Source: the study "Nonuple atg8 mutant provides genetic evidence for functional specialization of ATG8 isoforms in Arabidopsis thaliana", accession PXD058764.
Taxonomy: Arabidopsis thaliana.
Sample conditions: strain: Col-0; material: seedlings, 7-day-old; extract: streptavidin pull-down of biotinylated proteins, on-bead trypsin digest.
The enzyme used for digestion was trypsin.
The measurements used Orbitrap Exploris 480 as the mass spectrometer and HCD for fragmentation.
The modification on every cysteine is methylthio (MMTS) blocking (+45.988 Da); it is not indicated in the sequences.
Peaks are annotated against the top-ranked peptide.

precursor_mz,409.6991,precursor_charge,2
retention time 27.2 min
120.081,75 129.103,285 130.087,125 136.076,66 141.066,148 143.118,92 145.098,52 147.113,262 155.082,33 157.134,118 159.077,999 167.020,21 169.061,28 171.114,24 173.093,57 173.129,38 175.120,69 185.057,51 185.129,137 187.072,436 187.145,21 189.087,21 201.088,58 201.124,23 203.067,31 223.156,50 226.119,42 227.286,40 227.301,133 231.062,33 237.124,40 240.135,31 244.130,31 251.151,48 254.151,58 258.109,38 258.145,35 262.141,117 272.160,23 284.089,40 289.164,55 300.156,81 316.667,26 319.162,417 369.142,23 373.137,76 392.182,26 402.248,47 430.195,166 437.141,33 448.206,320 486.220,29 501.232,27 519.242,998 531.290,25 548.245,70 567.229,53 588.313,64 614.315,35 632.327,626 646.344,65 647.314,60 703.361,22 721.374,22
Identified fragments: 147.11 (y1), 262.14 (y2), 319.16 (y3), 448.21 (y4), 519.24 (y5), 632.33 (y6), 316.67 (y6++), 703.36 (y7), 187.07 (b2), 300.16 (b3), 129.10 (y1-H2O), 130.09 (y1-NH3), 244.13 (y2-H2O), 430.20 (y4-H2O), 501.23 (y5-H2O), 614.32 (y6-H2O), 169.06 (b2-H2O), 159.08 (a2), 272.16 (a3), 157.13 (internal-AL-CO), 173.09 (internal-AE-CO), 185.13 (internal-AL), 201.09 (internal-AE), 258.11 (internal-AEG), 373.14 (internal-AEGD)
Peptide call: DALAEGDK 0.99
PTMs: none
Elemental formula: C33H55N9O15
Calculated monoisotopic mass: 817.3818 Da
Explained intensity: 75%
Cleavages seen: 7 of 7
Observed mass: 817.384 Da
Stretches of unproven order: none